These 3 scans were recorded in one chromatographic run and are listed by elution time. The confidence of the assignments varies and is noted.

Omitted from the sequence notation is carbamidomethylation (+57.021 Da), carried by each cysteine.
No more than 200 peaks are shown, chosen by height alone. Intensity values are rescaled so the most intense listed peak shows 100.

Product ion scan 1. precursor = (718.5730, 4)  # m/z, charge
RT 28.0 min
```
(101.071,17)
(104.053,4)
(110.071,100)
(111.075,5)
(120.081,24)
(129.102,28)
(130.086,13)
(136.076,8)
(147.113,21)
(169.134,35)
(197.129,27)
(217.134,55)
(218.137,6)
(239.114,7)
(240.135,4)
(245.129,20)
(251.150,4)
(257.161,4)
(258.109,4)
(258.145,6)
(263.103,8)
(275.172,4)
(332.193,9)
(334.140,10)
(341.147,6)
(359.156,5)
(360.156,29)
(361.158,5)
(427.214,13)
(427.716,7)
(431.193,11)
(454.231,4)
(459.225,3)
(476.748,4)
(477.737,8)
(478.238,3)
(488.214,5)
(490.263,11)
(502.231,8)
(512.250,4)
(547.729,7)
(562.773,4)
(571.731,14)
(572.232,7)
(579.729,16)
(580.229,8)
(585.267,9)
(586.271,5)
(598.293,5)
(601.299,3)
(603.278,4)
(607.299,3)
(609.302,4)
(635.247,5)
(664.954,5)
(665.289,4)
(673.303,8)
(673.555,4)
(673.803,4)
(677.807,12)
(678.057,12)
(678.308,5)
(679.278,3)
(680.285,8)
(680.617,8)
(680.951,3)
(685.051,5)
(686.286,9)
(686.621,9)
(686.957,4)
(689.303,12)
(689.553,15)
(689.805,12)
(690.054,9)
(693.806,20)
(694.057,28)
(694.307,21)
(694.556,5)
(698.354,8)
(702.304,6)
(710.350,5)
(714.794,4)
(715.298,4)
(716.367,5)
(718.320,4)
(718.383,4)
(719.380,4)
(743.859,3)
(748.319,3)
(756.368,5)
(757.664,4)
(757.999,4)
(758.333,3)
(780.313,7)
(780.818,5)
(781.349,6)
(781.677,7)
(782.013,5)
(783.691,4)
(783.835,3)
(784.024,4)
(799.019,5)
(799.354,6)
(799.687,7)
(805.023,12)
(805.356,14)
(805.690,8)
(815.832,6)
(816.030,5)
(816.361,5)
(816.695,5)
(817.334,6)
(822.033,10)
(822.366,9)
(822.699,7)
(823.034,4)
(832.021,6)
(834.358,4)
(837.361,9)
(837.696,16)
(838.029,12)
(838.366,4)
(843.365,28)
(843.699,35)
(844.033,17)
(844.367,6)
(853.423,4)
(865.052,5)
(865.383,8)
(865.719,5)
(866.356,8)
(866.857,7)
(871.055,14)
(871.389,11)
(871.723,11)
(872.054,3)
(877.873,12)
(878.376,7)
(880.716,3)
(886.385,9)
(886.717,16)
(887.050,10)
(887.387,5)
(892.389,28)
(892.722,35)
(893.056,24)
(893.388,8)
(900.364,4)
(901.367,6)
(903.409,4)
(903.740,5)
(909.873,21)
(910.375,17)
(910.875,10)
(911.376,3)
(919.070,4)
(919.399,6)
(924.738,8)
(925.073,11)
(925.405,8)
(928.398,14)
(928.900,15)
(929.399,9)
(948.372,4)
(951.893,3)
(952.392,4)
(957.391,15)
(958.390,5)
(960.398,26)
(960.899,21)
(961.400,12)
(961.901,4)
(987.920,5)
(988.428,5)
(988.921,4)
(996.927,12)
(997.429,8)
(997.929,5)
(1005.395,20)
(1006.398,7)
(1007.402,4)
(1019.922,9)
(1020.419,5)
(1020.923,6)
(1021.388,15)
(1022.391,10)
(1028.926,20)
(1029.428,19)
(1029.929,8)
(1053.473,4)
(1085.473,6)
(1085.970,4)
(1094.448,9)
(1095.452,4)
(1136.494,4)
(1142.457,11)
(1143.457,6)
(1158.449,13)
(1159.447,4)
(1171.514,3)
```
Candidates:
#1 VPFDAATLHTSTAMAAQHGM[Oxidation]DD[Dehydrated]DGTGQK (25%)
#2 VPFDAATLHTSTAMAAQHGM[Oxidation]DDD[Dehydrated]GTGQK (25%)
#3 VPFDAATLHTSTAMAAQH[Oxidation]GMDD[Dehydrated]DGTGQK (25%)
#4 VPFDAATLHTSTAM[Oxidation]AAQHGMDD[Dehydrated]DGTGQK (15%)
The peaks do not settle the modification site.
From protein: Gelsolin (Gsn, P13020)
Fragment ions (first sequence):
101.071 → Q immonium
104.053 → M immonium
110.071 → H immonium
111.075 → H immonium isotope
120.081 → F immonium
129.102 → y1-H2O
130.086 → y1-NH3
147.113 → y1
169.134 → a2
197.129 → b2
217.134 → internal-PF-CO
218.137 → internal-PF-CO isotope
239.114 → internal-HT
245.129 → internal-PF
251.150 → internal-LH
257.161 → y2-H2O
258.109 → internal-DAA
258.145 → y2-NH3
263.103 → internal-FD
275.172 → y2
332.193 → y3
334.140 → internal-FDA
359.156 → internal-DAAT
360.156 → internal-PFD
361.158 → internal-PFD isotope
431.193 → internal-PFDA
459.225 → b4
476.748 → b9++
490.263 → y5
502.231 → internal-PFDAA
512.250 → b5-H2O
547.729 → y11-CH4SO++
579.729 → y11++
580.229 → y11++ isotope
601.299 → b6
603.278 → internal-PFDAAT
635.247 → y12-NH3++
679.278 → y13++
686.286 → y20+++
686.621 → y20+++ isotope
686.957 → y20+++ 2nd isotope
693.806 → y27++++
694.057 → y27++++ isotope
694.307 → y27++++ 2nd isotope
694.556 → y27++++ 3rd isotope
702.304 → y7
714.794 → y14++
715.298 → y14++ isotope
748.319 → y15-CH4SO++
757.664 → y22+++
757.999 → y22+++ isotope
758.333 → y22+++ 2nd isotope
780.313 → y15++
780.818 → y15++ isotope
781.349 → y23+++
781.677 → y23+++ isotope
782.013 → y23+++ 2nd isotope
783.835 → y16-CH4SO++
805.023 → y24+++
805.356 → y24+++ isotope
805.690 → y24+++ 2nd isotope
815.832 → y16++
817.334 → y8
834.358 → y17-CH4SO++
843.365 → y25+++
843.699 → y25+++ isotope
844.033 → y25+++ 2nd isotope
844.367 → y25+++ 3rd isotope
866.356 → y17++
866.857 → y17++ isotope
877.873 → y18-CH4SO++
878.376 → y18-CH4SO++ isotope
892.389 → y26+++
892.722 → y26+++ isotope
893.056 → y26+++ 2nd isotope
893.388 → y26+++ 3rd isotope
900.364 → y9-CH4SO
901.367 → y18-NH3++
909.873 → y18++
910.375 → y18++ isotope
910.875 → y18++ 2nd isotope
911.376 → y18++ 3rd isotope
924.738 → y27+++
925.073 → y27+++ isotope
925.405 → y27+++ 2nd isotope
928.398 → y19-CH4SO++
928.900 → y19-CH4SO++ isotope
929.399 → y19-CH4SO++ 2nd isotope
951.893 → y19-NH3++
952.392 → y19-NH3++ isotope
957.391 → y10-CH4SO
958.390 → y10-CH4SO isotope
960.398 → y19++
960.899 → y19++ isotope
961.400 → y19++ 2nd isotope
961.901 → y19++ 3rd isotope
996.927 → y20-CH4SO++
997.429 → y20-CH4SO++ isotope
997.929 → y20-CH4SO++ 2nd isotope
1019.922 → y20-H2O++
1020.419 → y20-H2O++ isotope
1020.923 → y20-H2O++ 2nd isotope
1021.388 → y10
1022.391 → y10 isotope
1028.926 → y20++
1029.428 → y20++ isotope
1029.929 → y20++ 2nd isotope
1094.448 → y11-CH4SO
1095.452 → y11-CH4SO isotope
1158.449 → y11
1159.447 → y11 isotope
1171.514 → y23++

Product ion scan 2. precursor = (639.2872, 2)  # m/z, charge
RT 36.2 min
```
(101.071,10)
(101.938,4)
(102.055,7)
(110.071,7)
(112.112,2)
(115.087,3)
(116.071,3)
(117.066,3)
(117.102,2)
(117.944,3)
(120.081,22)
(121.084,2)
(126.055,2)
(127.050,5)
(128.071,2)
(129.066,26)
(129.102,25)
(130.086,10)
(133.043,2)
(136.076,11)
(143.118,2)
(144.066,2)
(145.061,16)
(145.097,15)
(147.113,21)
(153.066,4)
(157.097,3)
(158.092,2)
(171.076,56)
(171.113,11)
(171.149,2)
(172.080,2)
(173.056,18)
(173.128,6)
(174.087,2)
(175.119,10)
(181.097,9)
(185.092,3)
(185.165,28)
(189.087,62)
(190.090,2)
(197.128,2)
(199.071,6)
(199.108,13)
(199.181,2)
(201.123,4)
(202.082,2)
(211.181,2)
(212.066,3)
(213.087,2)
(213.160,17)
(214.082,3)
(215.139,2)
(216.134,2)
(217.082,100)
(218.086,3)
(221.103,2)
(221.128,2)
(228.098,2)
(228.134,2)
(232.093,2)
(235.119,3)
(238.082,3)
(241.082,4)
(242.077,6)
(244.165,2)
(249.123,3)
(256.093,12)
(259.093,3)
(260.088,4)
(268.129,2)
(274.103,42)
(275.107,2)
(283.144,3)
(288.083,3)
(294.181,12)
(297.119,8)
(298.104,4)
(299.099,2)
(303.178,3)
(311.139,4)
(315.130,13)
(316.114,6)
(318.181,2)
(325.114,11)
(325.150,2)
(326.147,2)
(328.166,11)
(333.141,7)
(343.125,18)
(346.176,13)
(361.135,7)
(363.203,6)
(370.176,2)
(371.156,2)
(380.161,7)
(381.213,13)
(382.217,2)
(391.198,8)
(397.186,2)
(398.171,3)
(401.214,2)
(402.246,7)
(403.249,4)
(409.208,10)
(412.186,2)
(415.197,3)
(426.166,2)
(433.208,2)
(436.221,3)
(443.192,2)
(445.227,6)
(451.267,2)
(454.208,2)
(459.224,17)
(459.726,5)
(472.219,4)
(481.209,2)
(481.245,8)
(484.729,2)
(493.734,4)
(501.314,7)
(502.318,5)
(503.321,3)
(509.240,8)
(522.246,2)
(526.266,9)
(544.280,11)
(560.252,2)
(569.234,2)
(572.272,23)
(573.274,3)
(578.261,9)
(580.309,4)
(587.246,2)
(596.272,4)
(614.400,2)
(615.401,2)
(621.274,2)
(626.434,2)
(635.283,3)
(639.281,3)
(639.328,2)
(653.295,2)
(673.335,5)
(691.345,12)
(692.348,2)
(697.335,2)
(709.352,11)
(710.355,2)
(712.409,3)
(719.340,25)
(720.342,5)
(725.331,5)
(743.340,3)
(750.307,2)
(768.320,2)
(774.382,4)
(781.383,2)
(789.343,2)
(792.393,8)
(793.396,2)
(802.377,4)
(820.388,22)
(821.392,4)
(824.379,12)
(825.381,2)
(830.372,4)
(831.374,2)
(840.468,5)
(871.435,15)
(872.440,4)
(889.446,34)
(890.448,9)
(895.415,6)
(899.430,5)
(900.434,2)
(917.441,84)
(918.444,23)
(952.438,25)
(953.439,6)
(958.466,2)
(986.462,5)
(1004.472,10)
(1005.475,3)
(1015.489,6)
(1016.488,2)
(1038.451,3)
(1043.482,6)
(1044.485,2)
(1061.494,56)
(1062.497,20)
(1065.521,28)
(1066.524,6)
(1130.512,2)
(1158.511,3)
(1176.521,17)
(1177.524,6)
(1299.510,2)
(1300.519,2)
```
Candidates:
#1 TDGSPTFYS[Formyl]FK (50%)
#2 TDGSPT[Formyl]FYSFK (35%)
The peaks do not settle the modification site.
From protein: Kininogen-1 (Kng1, O08677)
Fragment ions (first sequence):
117.066 → internal-GS-CO
120.081 → F immonium
121.084 → F immonium isotope
127.050 → internal-GS-H2O
129.102 → y1-H2O
130.086 → y1-NH3
136.076 → Y immonium
145.061 → internal-GS
147.113 → y1
157.097 → internal-SP-CO
171.113 → internal-PT-CO
173.056 → internal-DG
181.097 → internal-PT-H2O
185.092 → internal-SP
189.087 → a2
190.090 → a2 isotope
199.071 → b2-H2O
199.108 → internal-PT
217.082 → b2
218.086 → b2 isotope
221.128 → internal-TF-CO
242.077 → internal-DGS-H2O
249.123 → internal-TF
256.093 → b3-H2O
260.088 → internal-DGS
274.103 → b3
275.107 → b3 isotope
283.144 → internal-FY-CO
294.181 → y2
311.139 → internal-FY
328.166 → internal-PTF-H2O
333.141 → a4
343.125 → b4-H2O
346.176 → internal-PTF
361.135 → b4
391.198 → y3-H2O
409.208 → y3
412.186 → internal-TFY
426.166 → internal-FYS[Formyl]
433.208 → internal-SPTF
459.224 → y7++
459.726 → y7++ isotope
493.734 → y8-H2O++
509.240 → internal-PTFY
522.246 → y9-H2O++
572.272 → y4
573.274 → y4 isotope
719.340 → y5
720.342 → y5 isotope
802.377 → y6-H2O
820.388 → y6
821.392 → y6 isotope
899.430 → y7-H2O
900.434 → y7-H2O isotope
917.441 → y7
918.444 → y7 isotope
986.462 → y8-H2O
1004.472 → y8
1005.475 → y8 isotope
1043.482 → y9-H2O
1044.485 → y9-H2O isotope
1061.494 → y9
1062.497 → y9 isotope
1158.511 → y10-H2O
1176.521 → y10
1177.524 → y10 isotope

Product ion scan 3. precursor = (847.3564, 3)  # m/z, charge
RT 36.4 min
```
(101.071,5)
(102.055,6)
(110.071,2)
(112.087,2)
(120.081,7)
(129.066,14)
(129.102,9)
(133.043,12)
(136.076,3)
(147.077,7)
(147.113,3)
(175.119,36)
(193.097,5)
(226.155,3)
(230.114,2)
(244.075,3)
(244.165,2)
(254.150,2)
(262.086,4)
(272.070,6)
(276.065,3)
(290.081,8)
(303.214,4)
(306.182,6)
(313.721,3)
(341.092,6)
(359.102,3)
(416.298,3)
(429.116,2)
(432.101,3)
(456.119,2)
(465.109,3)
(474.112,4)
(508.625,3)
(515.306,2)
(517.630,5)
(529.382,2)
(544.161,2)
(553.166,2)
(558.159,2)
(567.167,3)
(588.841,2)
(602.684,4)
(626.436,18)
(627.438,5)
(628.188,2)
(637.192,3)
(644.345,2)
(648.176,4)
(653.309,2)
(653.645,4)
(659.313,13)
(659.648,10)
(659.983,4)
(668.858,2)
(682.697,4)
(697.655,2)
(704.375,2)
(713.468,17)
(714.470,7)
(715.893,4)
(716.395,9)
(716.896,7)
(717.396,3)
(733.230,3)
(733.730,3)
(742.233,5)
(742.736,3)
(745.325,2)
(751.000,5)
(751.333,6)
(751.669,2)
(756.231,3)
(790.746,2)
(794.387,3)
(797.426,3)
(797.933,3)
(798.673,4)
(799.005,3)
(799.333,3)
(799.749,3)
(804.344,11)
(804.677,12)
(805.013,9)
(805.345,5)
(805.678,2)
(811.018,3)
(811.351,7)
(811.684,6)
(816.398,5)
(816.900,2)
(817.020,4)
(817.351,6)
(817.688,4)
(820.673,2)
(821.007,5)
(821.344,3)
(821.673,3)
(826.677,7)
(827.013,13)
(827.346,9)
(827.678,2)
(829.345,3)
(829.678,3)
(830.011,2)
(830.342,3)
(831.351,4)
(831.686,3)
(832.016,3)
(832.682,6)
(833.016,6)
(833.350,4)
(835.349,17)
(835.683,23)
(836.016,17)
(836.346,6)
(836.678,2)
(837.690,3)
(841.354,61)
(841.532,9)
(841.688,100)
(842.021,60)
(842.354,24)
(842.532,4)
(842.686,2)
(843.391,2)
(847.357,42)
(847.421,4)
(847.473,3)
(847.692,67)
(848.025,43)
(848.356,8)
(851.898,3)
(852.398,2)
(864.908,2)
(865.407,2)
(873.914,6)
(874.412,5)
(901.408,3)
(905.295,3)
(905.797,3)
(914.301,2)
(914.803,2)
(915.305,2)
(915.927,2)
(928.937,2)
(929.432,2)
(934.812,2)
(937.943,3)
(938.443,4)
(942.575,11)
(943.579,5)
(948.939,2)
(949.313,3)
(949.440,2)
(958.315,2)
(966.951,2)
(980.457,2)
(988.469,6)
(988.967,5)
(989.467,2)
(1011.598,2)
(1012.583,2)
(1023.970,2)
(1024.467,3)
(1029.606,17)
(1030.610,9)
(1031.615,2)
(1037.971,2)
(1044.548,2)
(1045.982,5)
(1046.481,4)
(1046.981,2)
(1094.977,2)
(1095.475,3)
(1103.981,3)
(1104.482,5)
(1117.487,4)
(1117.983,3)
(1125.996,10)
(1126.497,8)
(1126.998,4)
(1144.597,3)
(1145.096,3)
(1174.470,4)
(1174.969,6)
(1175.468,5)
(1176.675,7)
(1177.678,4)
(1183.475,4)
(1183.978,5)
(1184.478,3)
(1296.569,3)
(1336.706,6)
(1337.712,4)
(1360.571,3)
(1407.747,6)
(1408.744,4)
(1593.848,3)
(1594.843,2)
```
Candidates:
#1 ECCDTQDSVACFSTQSPLLKR and a calcium ion in place of two protons (+37.947 Da), position not fixed by the fragments (90%)
From protein: Vitamin D-binding protein (Gc, P21614)
Fragment ions:
101.071 → Q immonium
102.055 → a1
112.087 → R-NH3 immonium
120.081 → F immonium
133.043 → C(cam) immonium
175.119 → y1
230.114 → internal-TQ
262.086 → a2
272.070 → b2-H2O
276.065 → internal-CD
290.081 → b2
303.214 → y2
313.721 → y5++
416.298 → y3
432.101 → b3-H2O
515.306 → y9++
529.382 → y4
588.841 → y10++
626.436 → y5
627.438 → y5 isotope
648.176 → b5-H2O
668.858 → y11++
697.655 → y18+++
704.375 → y12++
713.468 → y6
714.470 → y6 isotope
751.000 → y19+++
751.333 → y19+++ isotope
751.669 → y19+++ 2nd isotope
797.426 → y14++
797.933 → y14++ isotope
804.344 → y20+++
804.677 → y20+++ isotope
805.013 → y20+++ 2nd isotope
805.345 → y20+++ 3rd isotope
841.354 → parent-H2O+++
841.532 → y7
841.688 → parent-H2O+++ isotope
842.021 → parent-H2O+++ 2nd isotope
842.354 → parent-H2O+++ 3rd isotope
847.357 → parent+++
847.692 → parent+++ isotope
848.025 → parent+++ 2nd isotope
848.356 → parent+++ 3rd isotope
864.908 → y15-H2O++
865.407 → y15-H2O++ isotope
873.914 → y15++
874.412 → y15++ isotope
928.937 → y16-H2O++
929.432 → y16-H2O++ isotope
937.943 → y16++
938.443 → y16++ isotope
942.575 → y8
943.579 → y8 isotope
988.469 → y17++
988.967 → y17++ isotope
989.467 → y17++ 2nd isotope
1011.598 → y9-H2O
1012.583 → y9-NH3
1029.606 → y9
1030.610 → y9 isotope
1031.615 → y9 2nd isotope
1045.982 → y18++
1046.481 → y18++ isotope
1046.981 → y18++ 2nd isotope
1117.487 → y19-NH3++
1117.983 → y19-NH3++ isotope
1125.996 → y19++
1126.497 → y19++ isotope
1126.998 → y19++ 2nd isotope
1174.470 → b20-H2O++
1174.969 → b20-H2O++ isotope
1175.468 → b20-H2O++ 2nd isotope
1176.675 → y10
1177.678 → y10 isotope
1183.475 → b20++
1183.978 → b20++ isotope
1184.478 → b20++ 2nd isotope
1336.706 → y11
1337.712 → y11 isotope
1407.747 → y12
1408.744 → y12 isotope
1593.848 → y14
1594.843 → y14 isotope

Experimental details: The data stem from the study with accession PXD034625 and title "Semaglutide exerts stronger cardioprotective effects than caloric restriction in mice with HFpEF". The sample is from Mus musculus. The protein sample was treated with trypsin for digestion. Fragmentation | HCD.